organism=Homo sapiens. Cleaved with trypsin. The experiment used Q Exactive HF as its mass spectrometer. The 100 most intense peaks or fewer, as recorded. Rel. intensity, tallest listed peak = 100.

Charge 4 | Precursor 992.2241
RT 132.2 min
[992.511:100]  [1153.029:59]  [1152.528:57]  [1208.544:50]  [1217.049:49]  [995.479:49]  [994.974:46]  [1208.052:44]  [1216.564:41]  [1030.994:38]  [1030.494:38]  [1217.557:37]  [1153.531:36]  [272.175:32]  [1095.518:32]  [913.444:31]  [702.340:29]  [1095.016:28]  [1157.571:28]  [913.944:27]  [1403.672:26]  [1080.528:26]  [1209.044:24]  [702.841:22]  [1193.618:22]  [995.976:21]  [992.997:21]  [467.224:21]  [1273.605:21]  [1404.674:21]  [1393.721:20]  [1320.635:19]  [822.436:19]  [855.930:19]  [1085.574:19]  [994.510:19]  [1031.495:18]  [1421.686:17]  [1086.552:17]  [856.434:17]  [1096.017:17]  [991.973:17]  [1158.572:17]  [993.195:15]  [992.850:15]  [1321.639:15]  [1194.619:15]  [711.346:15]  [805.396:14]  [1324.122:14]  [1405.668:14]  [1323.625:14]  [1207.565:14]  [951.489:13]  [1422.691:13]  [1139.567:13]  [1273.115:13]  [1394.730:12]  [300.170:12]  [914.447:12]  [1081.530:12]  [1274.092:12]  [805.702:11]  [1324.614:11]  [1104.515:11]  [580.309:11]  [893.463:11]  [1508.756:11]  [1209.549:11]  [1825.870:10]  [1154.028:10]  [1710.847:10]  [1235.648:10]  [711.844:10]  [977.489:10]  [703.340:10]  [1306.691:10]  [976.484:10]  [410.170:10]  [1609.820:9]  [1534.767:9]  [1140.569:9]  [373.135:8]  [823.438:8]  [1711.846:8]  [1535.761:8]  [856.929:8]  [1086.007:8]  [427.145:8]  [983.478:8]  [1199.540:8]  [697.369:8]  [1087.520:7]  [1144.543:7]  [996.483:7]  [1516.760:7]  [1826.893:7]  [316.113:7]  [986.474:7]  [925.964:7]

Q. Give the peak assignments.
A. y3 at 467.22 | y4 at 580.31 | y7 at 951.49 | y8 at 1080.53 | y9 at 1193.62 | y10 at 1306.69 | y11 at 1393.72 | y11²⁺ at 697.37 | y12 at 1508.76 | y13 at 1609.82 | y14 at 1710.85 | y14²⁺ at 855.93 | y15 at 1825.87 | y15²⁺ at 913.44 | y16²⁺ at 994.97 | y17²⁺ at 1030.49 | y18²⁺ at 1095.02 | y19²⁺ at 1152.53 | y20²⁺ at 1216.56 | y22²⁺ at 1323.63 | b2 at 300.17 | b8 at 893.46 | b9 at 994.51 | b10 at 1157.57 | b11 at 1320.64 | b12 at 1421.69 | b12²⁺ at 711.35 | b13 at 1534.77 | y16-NH3²⁺ at 986.47 | y18-H2O²⁺ at 1086.01 | y20-H2O²⁺ at 1207.57 | y20-NH3²⁺ at 1208.05 | b9-NH3 at 977.49 | b10-H2O at 1139.57 | b12-H2O at 1403.67 | b12-H2O²⁺ at 702.34 | b13-H2O at 1516.76 | a2 at 272.18 | int(DEA) at 316.11 | int(QDE) at 373.14 | b12-H2O²⁺+i at 702.84 | b12-H2O²⁺+2i at 703.34 | b12²⁺+i at 711.84 | y14²⁺+i at 856.43 | y14²⁺+2i at 856.93 | y15²⁺+i at 913.94 | y15²⁺+2i at 914.45 | y16²⁺+i at 995.48 | y16²⁺+2i at 995.98 | y16²⁺+3i at 996.48 | y17²⁺+i at 1030.99 | y17²⁺+2i at 1031.50 | y8+i at 1081.53 | y18²⁺+i at 1095.52 | y18²⁺+2i at 1096.02 | b10-H2O+i at 1140.57 | y19²⁺+i at 1153.03 | y19²⁺+2i at 1153.53 | y19²⁺+3i at 1154.03 | b10+i at 1158.57 | y9+i at 1194.62 | y20-NH3²⁺+i at 1208.54 | y20-NH3²⁺+2i at 1209.04 | y20-NH3²⁺+3i at 1209.55 | b11+i at 1321.64 | y22²⁺+i at 1324.12 | y22²⁺+2i at 1324.61 | y11+i at 1394.73 | b12-H2O+i at 1404.67 | b12-H2O+2i at 1405.67 | b12+i at 1422.69 | b13+i at 1535.76 | y14+i at 1711.85

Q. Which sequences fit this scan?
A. WIQSGHIATYYTIQDEAYDTTDSLLEENKIYER, probability 99%

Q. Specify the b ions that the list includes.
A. b2, b8, b9, b10, b11, b12 and b13.

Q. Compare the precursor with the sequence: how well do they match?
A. Against the calculated m/z of 992.2234, the error is +0.8 ppm.